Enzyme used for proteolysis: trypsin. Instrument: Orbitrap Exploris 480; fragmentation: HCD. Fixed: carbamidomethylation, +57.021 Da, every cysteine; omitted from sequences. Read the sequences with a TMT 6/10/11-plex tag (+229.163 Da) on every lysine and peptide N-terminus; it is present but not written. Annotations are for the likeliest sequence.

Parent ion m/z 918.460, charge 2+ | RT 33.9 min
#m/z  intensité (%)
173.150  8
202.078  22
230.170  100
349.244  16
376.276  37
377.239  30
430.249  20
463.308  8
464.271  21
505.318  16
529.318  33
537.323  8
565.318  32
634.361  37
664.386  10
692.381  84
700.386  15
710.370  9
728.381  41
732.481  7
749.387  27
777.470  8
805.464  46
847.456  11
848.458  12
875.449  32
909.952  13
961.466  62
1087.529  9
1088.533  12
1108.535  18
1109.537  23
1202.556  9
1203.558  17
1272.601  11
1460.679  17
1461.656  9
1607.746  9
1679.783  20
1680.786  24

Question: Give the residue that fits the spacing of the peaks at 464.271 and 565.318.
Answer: The gap amounts to 101.047; the matching residue is threonine (T) at residue mass 101.048.

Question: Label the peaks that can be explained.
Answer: {"whole tag": 230.170, "y(6)": 961.466, "b(4)": 728.381, "y(1)": 376.276, "y(3)": 634.361, "b(3)": 565.318, "b(5)": 875.449, "b(1)": 377.239, "y(4)": 749.387, "y(7) isotope": 1109.537, "b(2)": 464.271, "y(7)": 1108.535, "y(2)": 505.318, "a(1)": 349.244, "a(4)": 700.386, "precursor-NH3++": 909.952, "a(5) isotope": 848.458, "a(5)": 847.456, "b(8)": 1202.556, "b(4)-H2O": 710.370, "b(7)": 1087.529, "a(3)": 537.323}

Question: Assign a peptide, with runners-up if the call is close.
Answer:
#1 FSTYFPDDEEK (confidence 99%)

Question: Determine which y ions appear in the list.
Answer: y1, y2, y3, y4, y6 and y7.

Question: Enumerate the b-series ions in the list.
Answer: b1, b2, b3, b4, b5, b7 and b8.

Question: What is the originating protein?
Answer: Alpha/beta fold hydrolase (EG352_12775, A0AAD0YWJ5, Chryseobacterium indologenes), residues 109 to 119; number of other genes with the same peptide: 1.